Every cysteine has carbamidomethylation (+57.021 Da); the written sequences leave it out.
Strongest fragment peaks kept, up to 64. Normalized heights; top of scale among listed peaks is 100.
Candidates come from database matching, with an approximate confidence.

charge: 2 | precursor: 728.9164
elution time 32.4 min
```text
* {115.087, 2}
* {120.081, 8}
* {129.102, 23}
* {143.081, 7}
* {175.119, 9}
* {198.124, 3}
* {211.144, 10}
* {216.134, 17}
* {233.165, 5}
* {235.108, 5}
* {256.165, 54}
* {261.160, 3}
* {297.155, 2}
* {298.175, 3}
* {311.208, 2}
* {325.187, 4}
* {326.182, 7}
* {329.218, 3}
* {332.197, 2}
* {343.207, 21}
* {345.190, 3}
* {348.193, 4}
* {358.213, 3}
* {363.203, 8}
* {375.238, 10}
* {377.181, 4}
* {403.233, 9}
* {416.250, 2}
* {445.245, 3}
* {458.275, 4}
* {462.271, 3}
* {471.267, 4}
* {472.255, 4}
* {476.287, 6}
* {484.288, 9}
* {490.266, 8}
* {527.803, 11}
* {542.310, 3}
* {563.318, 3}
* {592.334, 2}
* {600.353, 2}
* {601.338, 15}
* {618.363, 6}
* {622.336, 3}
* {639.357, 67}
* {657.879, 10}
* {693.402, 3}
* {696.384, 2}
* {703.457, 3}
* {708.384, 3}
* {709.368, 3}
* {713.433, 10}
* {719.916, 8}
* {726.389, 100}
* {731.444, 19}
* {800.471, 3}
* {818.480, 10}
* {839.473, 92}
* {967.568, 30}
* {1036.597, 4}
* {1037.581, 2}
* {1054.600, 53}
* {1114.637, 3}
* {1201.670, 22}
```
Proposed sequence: AALFSKLSPAQPAR (high, 99%)
Mods: none; Chemical formula: C66H109N19O18; Mass error: -1.1 ppm; Explained intensity: 92%; Bond coverage: 12 of 13; Precursor neutral mass: 1455.818 Da
Ion assignments: a2 (115.087), imm. F (120.081), b2 (143.081), y1 (175.119), int(SK-H2O) (198.124), int(SK) (216.134), int(LF-CO) (233.165), int(FS) (235.108), b3 (256.165), int(LF) (261.160), int(PAQ) (297.155), int(LSP) (298.175), int(SKL-H2O) (311.208), y3-NH3 (326.182), int(SKL) (329.218), int(ALF) (332.197), y3 (343.207), int(FSK-H2O) (345.190), int(LFS) (348.193), int(FSK) (363.203), a4 (375.238), b4 (403.233), int(SKLS) (416.250), a5 (462.271), y4 (471.267), b5-H2O (472.255), int(LFSK) (476.287), y9++ (484.288), b5 (490.266), y10++ (527.803), y5 (542.310), y11-H2O++ (592.334), b6-H2O (600.353), y11++ (601.338), b6 (618.363), y6-NH3 (622.336), y6 (639.357), y12++ (657.879), y13++ (693.402), y7-H2O (708.384), y7-NH3 (709.368), b7-H2O (713.433), parent-H2O++ (719.916), y7 (726.389), b7 (731.444), b8-H2O (800.471), b8 (818.480), y8 (839.473), y9 (967.568), y10-H2O (1036.597), y10-NH3 (1037.581), y10 (1054.600), y11 (1201.670)

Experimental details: Precursors were fragmented using HCD. Material: synthetic peptides.